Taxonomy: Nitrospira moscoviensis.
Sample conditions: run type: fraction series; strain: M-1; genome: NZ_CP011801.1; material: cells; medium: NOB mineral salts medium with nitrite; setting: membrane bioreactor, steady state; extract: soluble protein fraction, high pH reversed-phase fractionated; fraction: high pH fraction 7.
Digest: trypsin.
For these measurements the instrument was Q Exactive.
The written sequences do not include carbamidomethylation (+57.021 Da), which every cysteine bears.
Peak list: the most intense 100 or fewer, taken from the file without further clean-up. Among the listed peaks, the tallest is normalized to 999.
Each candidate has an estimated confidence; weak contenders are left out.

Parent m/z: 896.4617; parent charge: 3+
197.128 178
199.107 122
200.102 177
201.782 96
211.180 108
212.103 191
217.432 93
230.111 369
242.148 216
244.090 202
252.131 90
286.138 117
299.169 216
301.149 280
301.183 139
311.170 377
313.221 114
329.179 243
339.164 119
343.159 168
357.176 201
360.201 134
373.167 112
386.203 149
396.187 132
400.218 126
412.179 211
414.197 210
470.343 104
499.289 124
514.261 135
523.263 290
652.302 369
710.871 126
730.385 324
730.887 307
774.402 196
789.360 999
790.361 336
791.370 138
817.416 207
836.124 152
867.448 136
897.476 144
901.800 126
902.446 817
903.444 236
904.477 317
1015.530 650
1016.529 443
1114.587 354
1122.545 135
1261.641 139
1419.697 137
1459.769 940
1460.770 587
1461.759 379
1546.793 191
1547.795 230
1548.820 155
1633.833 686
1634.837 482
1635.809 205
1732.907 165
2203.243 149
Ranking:
  GIADGLQASAAVSSPTFVLIHEYQGR | very strong
Elemental formula: C119H187N33O38; Calculated monoisotopic mass: 2686.3715 Da; Precursor error: -3.1 ppm; Explained intensity: 73%; Taxon: Nitrospira moscoviensis; Order not shown by the fragments: G1-A3, L6-A11, P15-F17, Q24-R26
Interpreted peaks: 360.201 y3 | 523.263 y4 | 652.302 y5 | 789.360 y6 | 902.446 y7 | 1015.530 y8 | 1114.587 y9 | 1459.769 y12 | 730.385 y12(2+) | 1546.793 y13 | 1633.833 y14 | 817.416 y14(2+) | 1732.907 y15 | 242.148 b3 | 357.176 b4 | 414.197 b5 | 339.164 b4-H2O | 396.187 b5-H2O | 329.179 a4 | 386.203 a5 | 199.107 int. PT | 200.102 int. QA | 212.103 int. ASA-H2O | 230.111 int. ASA | 244.090 int. ADG | 286.138 int. DGL | 299.169 int. GLQ | 301.149 int. ASAA | 373.167 int. SSPT | 400.218 int. LQAS | 730.887 y12(2+) 13C | 790.361 y6 13C | 791.370 y6 13C2 | 903.444 y7 13C | 1016.529 y8 13C | 1460.770 y12 13C | 1547.795 y13 13C | 1634.837 y14 13C